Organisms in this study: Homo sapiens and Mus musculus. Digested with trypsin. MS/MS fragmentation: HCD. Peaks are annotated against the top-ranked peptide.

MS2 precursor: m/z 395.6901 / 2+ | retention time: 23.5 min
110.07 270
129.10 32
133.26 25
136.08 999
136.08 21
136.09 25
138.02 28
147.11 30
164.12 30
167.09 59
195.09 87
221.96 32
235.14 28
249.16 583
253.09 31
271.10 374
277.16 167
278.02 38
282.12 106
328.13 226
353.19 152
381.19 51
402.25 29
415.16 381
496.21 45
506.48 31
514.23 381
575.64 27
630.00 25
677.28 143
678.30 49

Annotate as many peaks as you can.
y2 +HD (271.10); y3 +G (328.13); y4 +S (415.16); y5 +V (514.23); y6 +Y (677.28); b2 +LY (277.16); y2-H2O (253.09); y5-H2O (496.21); a2 (249.16); GH-CO internal (167.09); GH internal (195.09); SGH internal (282.12); VSGH internal (381.19); imm(H) (110.07); imm(Y) (136.08)

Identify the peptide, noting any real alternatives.
LYVSGHD
Conf.: almost certain, 99%